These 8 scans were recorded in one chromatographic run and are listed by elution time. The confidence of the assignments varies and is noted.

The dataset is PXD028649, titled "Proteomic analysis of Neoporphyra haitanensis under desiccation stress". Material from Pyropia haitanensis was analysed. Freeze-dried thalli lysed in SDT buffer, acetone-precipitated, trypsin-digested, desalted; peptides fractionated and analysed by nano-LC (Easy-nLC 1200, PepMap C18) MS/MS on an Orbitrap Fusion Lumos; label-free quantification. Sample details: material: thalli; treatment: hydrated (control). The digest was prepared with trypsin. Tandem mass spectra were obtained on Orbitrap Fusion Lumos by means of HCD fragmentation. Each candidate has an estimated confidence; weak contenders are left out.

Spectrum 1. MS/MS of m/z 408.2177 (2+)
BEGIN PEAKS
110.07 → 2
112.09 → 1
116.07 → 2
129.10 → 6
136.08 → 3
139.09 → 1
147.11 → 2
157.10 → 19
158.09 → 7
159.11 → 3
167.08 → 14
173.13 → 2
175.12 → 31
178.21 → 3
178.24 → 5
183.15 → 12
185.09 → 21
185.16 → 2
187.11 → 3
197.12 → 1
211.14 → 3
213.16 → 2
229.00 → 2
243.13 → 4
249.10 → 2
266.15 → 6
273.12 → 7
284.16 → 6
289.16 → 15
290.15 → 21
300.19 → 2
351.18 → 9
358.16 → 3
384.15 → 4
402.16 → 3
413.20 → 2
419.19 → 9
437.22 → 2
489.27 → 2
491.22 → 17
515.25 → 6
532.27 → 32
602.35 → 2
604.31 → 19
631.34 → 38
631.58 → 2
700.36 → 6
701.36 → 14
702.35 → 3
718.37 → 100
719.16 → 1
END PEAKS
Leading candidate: PSVLEDR 0.99
Peak annotations: [(175.12, "y1 +R"), (290.15, "y2 +D"), (419.19, "y3 +E"), (532.27, "y4 +L"), (631.34, "y5 +V"), (718.37, "y6 +S"), (185.09, "b2 +PS"), (284.16, "b3 +V"), (158.09, "y1-NH3"), (273.12, "y2-NH3"), (402.16, "y3-NH3"), (700.36, "y6-H2O"), (167.08, "b2-H2O"), (266.15, "b3-H2O"), (157.10, "a2"), (159.11, "internal SV-CO"), (185.16, "internal VL-CO"), (187.11, "internal SV"), (213.16, "internal VL"), (243.13, "internal LE"), (300.19, "internal SVL"), (358.16, "internal LED"), (112.09, "immonium R-NH3")]

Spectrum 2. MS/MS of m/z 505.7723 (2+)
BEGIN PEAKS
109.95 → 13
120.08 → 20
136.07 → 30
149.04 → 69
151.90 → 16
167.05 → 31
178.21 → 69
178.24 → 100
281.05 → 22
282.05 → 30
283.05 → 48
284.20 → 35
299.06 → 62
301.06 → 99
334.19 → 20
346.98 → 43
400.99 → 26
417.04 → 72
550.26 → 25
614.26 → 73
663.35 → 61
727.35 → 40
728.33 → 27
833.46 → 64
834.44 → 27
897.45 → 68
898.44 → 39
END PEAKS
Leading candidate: IGLIEM(ox)YR 0.65
Peak annotations: [(614.26, "y4"), (727.35, "y5 +I"), (897.45, "y7 +GL"), (284.20, "b3 +IGL"), (550.26, "y4-CH4SO"), (663.35, "y5-CH4SO"), (833.46, "y7-CH4SO"), (136.07, "immonium Y")]

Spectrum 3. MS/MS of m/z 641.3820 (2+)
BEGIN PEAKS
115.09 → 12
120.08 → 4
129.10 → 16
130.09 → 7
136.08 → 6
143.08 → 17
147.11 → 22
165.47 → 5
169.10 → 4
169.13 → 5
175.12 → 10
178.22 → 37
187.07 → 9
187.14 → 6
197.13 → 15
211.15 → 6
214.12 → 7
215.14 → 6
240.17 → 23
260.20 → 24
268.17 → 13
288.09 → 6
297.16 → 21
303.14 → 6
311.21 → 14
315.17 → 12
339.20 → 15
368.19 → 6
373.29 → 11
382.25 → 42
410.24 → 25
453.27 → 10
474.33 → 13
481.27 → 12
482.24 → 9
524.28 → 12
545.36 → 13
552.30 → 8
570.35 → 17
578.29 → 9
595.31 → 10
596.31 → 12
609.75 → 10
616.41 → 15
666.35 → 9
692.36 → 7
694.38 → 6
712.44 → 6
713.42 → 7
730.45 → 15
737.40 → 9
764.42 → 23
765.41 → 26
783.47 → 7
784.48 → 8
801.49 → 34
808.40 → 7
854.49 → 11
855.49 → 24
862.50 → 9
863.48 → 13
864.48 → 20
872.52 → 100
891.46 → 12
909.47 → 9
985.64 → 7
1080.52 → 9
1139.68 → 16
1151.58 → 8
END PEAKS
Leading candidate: AAAT(-h2o)IAANAATIIK 0.55
Peak annotations: [(147.11, "y1 +K"), (260.20, "y2 +I"), (373.29, "y3 +I"), (474.33, "y4 +T"), (545.36, "y5 +A"), (616.41, "y6 +A"), (730.45, "y7 +N"), (801.49, "y8 +A"), (872.52, "y9 +A"), (1139.68, "y12 +AT(-h2o)I"), (570.35, "y12++"), (143.08, "b2 +AA"), (214.12, "b3 +A"), (297.16, "b4 +T(-h2o)"), (410.24, "b5 +I"), (481.27, "b6 +A"), (666.35, "b8 +AN"), (737.40, "b9 +A"), (909.47, "b11 +AT"), (129.10, "y1-H2O"), (130.09, "y1-NH3"), (712.44, "y7-H2O"), (713.42, "y7-NH3"), (783.47, "y8-H2O"), (854.49, "y9-H2O"), (855.49, "y9-NH3"), (891.46, "b11-H2O"), (115.09, "a2"), (382.25, "a5"), (169.13, "internal T(-h2o)I-CO"), (197.13, "internal T(-h2o)I"), (268.17, "internal AT(-h2o)I"), (339.20, "internal AAT(-h2o)I")]

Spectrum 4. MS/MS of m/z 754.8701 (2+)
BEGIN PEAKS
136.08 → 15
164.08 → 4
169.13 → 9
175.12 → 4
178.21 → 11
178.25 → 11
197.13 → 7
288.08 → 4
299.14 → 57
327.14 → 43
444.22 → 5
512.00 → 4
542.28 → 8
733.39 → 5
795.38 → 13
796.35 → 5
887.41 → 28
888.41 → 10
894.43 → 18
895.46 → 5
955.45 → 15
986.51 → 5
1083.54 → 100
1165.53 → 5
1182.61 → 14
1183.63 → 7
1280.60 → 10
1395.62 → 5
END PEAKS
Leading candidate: YYVPVPVETYEK, carrying a sodium ion in place of a proton (+21.982 Da) at an undetermined site 0.40
Peak annotations: [(887.41, "y7"), (444.22, "y7++"), (1083.54, "y9 +PV"), (542.28, "y9++"), (1182.61, "y10 +V"), (327.14, "b2 +YY"), (299.14, "a2"), (169.13, "internal VP-CO"), (197.13, "internal VP"), (136.08, "immonium Y")]

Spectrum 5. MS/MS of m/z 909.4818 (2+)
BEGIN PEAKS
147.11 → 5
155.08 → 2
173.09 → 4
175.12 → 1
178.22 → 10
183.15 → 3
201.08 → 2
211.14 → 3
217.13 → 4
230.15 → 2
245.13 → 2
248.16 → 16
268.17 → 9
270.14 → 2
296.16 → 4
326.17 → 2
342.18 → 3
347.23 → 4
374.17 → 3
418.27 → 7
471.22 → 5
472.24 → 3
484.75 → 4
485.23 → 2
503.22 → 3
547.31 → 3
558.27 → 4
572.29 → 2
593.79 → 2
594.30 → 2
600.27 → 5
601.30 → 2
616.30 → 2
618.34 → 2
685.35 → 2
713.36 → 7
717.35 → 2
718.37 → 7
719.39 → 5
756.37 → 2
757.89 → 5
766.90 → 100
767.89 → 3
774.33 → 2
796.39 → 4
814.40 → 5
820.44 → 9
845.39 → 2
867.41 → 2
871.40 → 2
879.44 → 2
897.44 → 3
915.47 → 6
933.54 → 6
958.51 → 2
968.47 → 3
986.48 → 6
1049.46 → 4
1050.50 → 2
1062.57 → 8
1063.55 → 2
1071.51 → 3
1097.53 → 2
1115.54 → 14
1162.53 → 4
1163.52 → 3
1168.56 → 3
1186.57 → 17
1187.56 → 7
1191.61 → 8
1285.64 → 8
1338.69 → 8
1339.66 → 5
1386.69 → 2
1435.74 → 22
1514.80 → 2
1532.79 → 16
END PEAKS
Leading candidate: none found

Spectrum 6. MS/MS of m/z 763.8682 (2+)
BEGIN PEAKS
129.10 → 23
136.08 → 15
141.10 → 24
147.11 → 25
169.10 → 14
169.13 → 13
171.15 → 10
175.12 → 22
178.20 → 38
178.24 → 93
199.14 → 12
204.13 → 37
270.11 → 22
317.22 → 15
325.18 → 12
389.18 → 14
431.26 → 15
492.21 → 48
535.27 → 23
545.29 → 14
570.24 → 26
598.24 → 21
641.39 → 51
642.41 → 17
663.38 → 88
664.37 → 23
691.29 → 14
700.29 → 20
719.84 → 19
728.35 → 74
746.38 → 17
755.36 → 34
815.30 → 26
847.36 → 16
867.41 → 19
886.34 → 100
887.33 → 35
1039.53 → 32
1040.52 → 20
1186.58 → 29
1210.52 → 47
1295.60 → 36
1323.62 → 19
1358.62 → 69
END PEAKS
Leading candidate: APGDFNFDPLNLGK plus a sodium ion in place of a proton (+21.982 Da), site not determined 0.90
Peak annotations: [(147.11, "y1 +K"), (204.13, "y2 +G"), (317.22, "y3 +L"), (431.26, "y4 +N"), (641.39, "y6 +PL"), (1039.53, "y9 +NFD(na)"), (1186.58, "y10 +F"), (1358.62, "y12 +GD"), (728.35, "y13++ +P"), (169.10, "b2 +AP"), (886.34, "b8"), (1210.52, "b11 +PLN"), (1323.62, "b12 +L"), (129.10, "y1-H2O"), (719.84, "y13-NH3++"), (141.10, "a2"), (755.36, "precursor-NH3++"), (270.11, "internal PGD")]

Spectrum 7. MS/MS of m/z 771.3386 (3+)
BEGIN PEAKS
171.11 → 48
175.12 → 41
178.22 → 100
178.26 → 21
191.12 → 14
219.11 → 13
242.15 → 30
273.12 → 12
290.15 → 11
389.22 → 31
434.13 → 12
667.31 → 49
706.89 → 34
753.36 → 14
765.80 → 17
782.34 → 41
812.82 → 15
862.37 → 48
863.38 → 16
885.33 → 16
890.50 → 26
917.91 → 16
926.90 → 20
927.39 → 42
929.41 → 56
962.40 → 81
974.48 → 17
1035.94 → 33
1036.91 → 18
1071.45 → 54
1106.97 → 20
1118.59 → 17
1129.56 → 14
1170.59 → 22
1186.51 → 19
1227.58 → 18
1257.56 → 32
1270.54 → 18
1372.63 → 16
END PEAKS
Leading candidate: VAAFAEVDDDAGSLFDYDVDR, carrying a sodium ion in place of a proton (+21.982 Da) at an undetermined site 0.90
Peak annotations: [(175.12, "y1 +R"), (667.31, "y5"), (782.34, "y6 +D"), (929.41, "y7 +F"), (1257.56, "y11"), (1372.63, "y12 +D"), (812.82, "y14++ +D(na)D"), (862.37, "y15++ +V"), (926.90, "y16++ +E"), (962.40, "y17++ +A"), (1035.94, "y18++ +F"), (1071.45, "y19++ +A"), (1106.97, "y20++ +A"), (171.11, "b2 +VA"), (242.15, "b3 +A"), (389.22, "b4 +F"), (1270.54, "b13"), (273.12, "y2-NH3"), (219.11, "internal AF"), (927.39, "y16++ isotope")]

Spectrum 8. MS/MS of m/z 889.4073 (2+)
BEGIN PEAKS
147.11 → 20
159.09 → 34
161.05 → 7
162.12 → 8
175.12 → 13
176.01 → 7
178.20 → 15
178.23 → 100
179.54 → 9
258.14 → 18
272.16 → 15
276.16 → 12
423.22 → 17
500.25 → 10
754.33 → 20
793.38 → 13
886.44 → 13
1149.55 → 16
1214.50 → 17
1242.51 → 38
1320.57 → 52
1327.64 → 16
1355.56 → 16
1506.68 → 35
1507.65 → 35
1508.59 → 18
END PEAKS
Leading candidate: SAIWGDFDAQEIFEK + a sodium ion in place of a proton (+21.982 Da) (site open) 0.90
Peak annotations: [(147.11, "y1 +K"), (276.16, "y2 +E"), (423.22, "y3 +F"), (886.44, "y7"), (1320.57, "y11"), (1506.68, "y12 +W"), (272.16, "b3 +SAI"), (1242.51, "b11"), (1355.56, "b12 +I"), (258.14, "y2-H2O"), (159.09, "immonium W")]